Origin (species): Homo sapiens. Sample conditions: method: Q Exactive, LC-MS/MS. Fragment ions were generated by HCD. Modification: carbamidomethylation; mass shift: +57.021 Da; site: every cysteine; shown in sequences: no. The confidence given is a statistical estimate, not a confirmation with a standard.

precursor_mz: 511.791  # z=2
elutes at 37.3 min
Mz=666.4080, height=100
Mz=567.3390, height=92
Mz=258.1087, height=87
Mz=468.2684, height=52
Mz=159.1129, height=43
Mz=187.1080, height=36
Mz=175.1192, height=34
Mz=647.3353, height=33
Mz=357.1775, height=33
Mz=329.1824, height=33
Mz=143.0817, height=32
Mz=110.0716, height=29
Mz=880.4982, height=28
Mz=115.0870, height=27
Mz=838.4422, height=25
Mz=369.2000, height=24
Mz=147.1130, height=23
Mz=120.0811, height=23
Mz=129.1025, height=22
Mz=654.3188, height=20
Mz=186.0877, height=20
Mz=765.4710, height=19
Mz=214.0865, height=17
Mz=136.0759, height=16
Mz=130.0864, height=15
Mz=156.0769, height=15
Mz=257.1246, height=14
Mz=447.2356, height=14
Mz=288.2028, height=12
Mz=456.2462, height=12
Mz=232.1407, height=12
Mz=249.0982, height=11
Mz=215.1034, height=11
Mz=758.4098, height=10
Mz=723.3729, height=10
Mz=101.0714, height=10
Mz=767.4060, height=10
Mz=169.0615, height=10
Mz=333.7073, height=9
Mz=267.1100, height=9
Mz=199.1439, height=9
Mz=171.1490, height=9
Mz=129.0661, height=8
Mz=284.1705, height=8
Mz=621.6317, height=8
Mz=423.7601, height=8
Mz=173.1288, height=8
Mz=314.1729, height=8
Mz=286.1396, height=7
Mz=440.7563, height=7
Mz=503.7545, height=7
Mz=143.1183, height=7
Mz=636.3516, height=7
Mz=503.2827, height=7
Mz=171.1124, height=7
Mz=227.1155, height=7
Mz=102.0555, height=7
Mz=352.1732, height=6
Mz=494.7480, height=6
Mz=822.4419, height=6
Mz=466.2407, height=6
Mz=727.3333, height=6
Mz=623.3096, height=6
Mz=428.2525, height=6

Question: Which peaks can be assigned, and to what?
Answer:
* 666.4080 = y6
* 567.3390 = y5
* 258.1087 = b3
* 468.2684 = y4
* 187.1080 = internal DV-CO
* 175.1192 = y1
* 357.1775 = b4
* 329.1824 = a4
* 143.0817 = b2
* 110.0716 = imm(H)
* 880.4982 = y8
* 115.0870 = a2
* 369.2000 = y3
* 765.4710 = y7
* 456.2462 = b5
* 232.1407 = y2
* 215.1034 = internal DV
* 333.7073 = y6(2+)
* 199.1439 = internal VV
* 171.1490 = internal VV-CO
* 284.1705 = y5(2+)
* 314.1729 = internal DVV
* 286.1396 = internal ADV
* 440.7563 = y8(2+)
* 503.2827 = precursor-NH3(2+)
* 352.1732 = y3-NH3
* 428.2525 = a5

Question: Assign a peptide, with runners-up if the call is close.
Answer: AADVVVVHGR (confidence 99%)

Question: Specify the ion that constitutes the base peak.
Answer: The signal at m/z 666.4080 corresponds to y6, namely the last 6 residues (VVVHGR), charge 1+.

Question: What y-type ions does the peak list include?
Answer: y1, y2, y3, y4, y5, y6, y7 and y8.

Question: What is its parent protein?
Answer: 3-ketoacyl-CoA thiolase, peroxisomal (ACAA1, P09110), residues 35 to 44.